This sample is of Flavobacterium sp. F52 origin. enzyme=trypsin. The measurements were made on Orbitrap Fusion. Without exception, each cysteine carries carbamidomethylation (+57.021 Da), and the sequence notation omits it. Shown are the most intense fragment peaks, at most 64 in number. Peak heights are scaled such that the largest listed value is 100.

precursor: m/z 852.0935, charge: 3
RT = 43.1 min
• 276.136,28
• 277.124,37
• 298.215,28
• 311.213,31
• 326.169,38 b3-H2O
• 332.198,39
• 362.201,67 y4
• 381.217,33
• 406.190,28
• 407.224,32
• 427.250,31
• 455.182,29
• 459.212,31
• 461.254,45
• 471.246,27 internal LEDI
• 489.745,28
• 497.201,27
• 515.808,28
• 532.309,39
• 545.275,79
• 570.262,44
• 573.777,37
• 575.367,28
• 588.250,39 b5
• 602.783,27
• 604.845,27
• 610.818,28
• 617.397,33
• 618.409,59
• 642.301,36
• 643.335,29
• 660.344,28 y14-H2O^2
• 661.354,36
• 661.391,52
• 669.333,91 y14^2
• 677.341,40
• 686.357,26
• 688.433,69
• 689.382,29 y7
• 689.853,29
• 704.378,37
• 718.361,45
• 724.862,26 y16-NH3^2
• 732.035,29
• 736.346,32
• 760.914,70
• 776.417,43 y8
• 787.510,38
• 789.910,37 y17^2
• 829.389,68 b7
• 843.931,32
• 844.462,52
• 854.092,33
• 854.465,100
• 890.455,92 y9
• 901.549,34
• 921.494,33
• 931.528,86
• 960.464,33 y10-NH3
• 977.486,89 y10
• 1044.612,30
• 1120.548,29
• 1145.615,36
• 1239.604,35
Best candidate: ETLEDIQFIGAVGGFSNSDVLGSAK
Posterior probability: 0.90
Formula: C112H176N28O40; Error: -0.5 ppm; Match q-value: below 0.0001; Neutral mass: 2553.259 Da
Probable co-eluting peptide: AIFEVDENVAPFILK (2+, m/z 852.96): b3 332.198, y5 617.397, y6 688.433, y7 787.510, y8 901.549, y10 1145.615